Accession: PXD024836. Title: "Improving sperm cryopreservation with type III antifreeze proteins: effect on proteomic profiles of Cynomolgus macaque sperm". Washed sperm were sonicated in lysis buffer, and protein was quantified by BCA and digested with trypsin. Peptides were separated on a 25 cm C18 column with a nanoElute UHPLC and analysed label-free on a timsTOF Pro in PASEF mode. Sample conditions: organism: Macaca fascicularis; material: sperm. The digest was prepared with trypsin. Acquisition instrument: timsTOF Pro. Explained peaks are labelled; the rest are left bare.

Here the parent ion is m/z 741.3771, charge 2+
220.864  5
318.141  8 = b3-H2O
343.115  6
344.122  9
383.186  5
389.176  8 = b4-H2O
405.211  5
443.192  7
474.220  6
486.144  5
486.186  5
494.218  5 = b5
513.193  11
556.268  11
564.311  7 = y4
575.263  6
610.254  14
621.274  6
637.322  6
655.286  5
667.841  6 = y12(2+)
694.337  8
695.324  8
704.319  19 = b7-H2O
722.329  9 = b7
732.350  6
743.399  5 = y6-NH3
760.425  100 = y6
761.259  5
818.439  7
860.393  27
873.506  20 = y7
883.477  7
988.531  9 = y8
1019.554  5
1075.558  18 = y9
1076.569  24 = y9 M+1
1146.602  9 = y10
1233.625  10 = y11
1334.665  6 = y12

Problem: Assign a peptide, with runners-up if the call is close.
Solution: FTSASDIPVEFIR
How sure: confident, 99%

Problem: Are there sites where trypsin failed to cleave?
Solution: None present.